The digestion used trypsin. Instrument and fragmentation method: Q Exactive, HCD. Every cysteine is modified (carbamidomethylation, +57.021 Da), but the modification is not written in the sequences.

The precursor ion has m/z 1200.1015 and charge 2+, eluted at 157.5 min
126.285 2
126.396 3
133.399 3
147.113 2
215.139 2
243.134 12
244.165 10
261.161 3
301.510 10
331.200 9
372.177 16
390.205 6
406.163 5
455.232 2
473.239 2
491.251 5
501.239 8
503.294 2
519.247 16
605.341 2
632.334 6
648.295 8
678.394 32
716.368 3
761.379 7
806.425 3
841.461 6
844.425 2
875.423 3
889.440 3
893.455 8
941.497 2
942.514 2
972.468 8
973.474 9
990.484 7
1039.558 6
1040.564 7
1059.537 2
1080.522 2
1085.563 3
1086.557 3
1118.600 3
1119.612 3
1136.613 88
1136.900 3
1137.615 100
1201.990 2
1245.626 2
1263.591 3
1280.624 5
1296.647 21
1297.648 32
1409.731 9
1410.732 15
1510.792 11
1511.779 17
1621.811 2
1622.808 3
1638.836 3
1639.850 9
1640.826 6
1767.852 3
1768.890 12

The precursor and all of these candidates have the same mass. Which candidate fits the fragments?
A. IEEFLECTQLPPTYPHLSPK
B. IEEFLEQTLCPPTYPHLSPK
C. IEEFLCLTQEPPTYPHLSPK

The peptide is IEEFLEQTLCPPTYPHLSPK (B). Match counts for b and y ions: 16 for A, 21 for B and 14 for C.

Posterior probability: 99%
Fragment assignments:
* 147.113 = y1
* 215.139 = a2
* 243.134 = b2
* 244.165 = y2
* 261.161 = int FL
* 331.200 = y3
* 372.177 = b3
* 390.205 = int EFL
* 406.163 = int EEF
* 491.251 = a4
* 501.239 = b4-H2O
* 519.247 = b4
* 632.334 = b5
* 678.394 = y6
* 761.379 = b6
* 841.461 = y7
* 875.423 = y15-H2O++
* 889.440 = b7
* 942.514 = y8
* 972.468 = b8-H2O
* 973.474 = b8-H2O iso1
* 990.484 = b8
* 1039.558 = y9
* 1040.564 = y9 iso1
* 1085.563 = b9-H2O
* 1086.557 = b9-H2O iso1
* 1118.600 = y10-H2O
* 1119.612 = y10-H2O iso1
* 1136.613 = y10
* 1137.615 = y10 iso1
* 1263.591 = b10
* 1296.647 = y11
* 1297.648 = y11 iso1
* 1409.731 = y12
* 1510.792 = y13
* 1621.811 = y14-NH3
* 1622.808 = y14-NH3 iso1
* 1638.836 = y14
* 1767.852 = y15